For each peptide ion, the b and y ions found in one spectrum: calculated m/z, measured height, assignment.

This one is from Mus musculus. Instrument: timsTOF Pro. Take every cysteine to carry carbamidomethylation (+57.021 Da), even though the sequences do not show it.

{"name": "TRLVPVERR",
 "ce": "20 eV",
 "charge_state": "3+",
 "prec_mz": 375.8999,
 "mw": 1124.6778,
 "MZ": [328.696,331.220,371.240,378.230,434.772,460.263,470.309,476.290,512.822,559.331,656.384,666.430,795.472],
 "h": [0.393,0.327,0.664,0.301,0.865,0.314,1.000,0.336,0.231,0.397,0.406,0.092,0.092],
 "annotation": ["y5^2+","y2","b3","y6^2+","y7^2+","y3","b4","b8^2+","y8^2+","y4","y5","b6","b7"]}

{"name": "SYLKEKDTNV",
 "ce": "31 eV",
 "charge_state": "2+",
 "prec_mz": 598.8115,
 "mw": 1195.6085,
 "MZ": [364.187,448.204,576.299,705.341,749.419,833.436,864.446,946.520,965.494],
 "h": [0.685,0.370,0.239,1.000,0.370,0.370,0.435,0.402,0.587],
 "annotation": ["b3","y4","y5","y6","b6","y7","b7","y8","b8"]}

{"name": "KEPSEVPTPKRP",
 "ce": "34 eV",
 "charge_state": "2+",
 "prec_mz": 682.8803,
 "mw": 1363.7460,
 "MZ": [442.230,497.319,571.272,598.367,670.341,695.420,794.488,868.441,923.531,1010.563,1093.589],
 "h": [0.622,0.608,0.622,0.838,0.459,0.959,0.784,1.000,0.338,0.149,0.500],
 "annotation": ["b4","y4","b5","y5","b6","y6","y7","b8","y8","y9","b10"]}

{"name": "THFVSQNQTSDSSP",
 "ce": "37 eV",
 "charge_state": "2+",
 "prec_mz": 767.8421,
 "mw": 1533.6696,
 "MZ": [386.182,485.251,492.194,572.283,593.241,700.341,814.384,835.343,942.443,963.401,1043.490],
 "h": [0.619,0.833,0.702,0.583,0.560,1.000,0.536,0.440,0.583,0.667,0.667],
 "annotation": ["b3","b4","y5","b5","y6","b6","b7","y8","b8","y9","b9"]}

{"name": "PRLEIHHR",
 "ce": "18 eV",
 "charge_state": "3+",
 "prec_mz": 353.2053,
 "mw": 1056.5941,
 "MZ": [305.190,312.178,367.245,373.719,402.727,442.248,449.237,480.778,496.288,562.321,609.372,691.363,746.431,804.448],
 "h": [0.277,0.908,0.332,0.413,0.397,0.380,0.793,0.353,1.000,0.223,0.929,0.370,0.310,0.348],
 "annotation": ["b5^2+","y2","b3","b6^2+","y6^2+","b7^2+","y3","y7^2+","b4","y4","b5","y5","b6","y6"]}

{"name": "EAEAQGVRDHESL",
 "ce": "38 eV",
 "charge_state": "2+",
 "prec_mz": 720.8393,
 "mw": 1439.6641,
 "MZ": [330.130,401.167,485.235,529.225,586.247,600.262,756.363,841.416,855.432,912.453,956.443,1040.512,1093.502],
 "h": [0.875,0.682,0.466,0.557,0.534,1.000,0.375,0.750,0.261,0.409,0.511,0.409,0.523],
 "annotation": ["b3","b4","y4","b5","b6","y5","y6","b8","y7","y8","b9","y9","b10"]}

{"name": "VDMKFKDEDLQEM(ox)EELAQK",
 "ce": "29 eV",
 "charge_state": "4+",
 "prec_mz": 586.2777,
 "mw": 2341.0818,
 "MZ": [375.204,432.710,432.718,474.238,497.239,675.316,675.324,739.838,739.845,749.401,797.351,813.363,864.413,864.428,993.456,993.471,998.948,1034.466],
 "h": [0.803,0.742,0.242,0.318,0.659,0.667,1.000,0.485,0.417,0.356,0.371,0.424,0.333,0.379,0.326,0.083,0.303,0.409],
 "annotation": ["b6^2+","y7^2+","b7^2+","b4","b8^2+","y11^2+","b11^2+","y12^2+","b12^2+","b6","y13^2+","b13^2+","y7","b7","y8","b8","b16^2+","b17^2+"]}

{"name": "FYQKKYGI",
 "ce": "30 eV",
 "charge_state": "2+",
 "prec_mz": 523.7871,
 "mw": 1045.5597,
 "MZ": [311.139,352.187,439.198,480.282,567.293,608.377,695.388,736.435,858.451,899.499,915.472],
 "h": [0.461,0.401,0.275,0.449,0.533,1.000,0.204,0.970,0.240,0.204,0.240],
 "annotation": ["b2","y3","b3","y4","b4","y5","b5","y6","b6","y7","b7"]}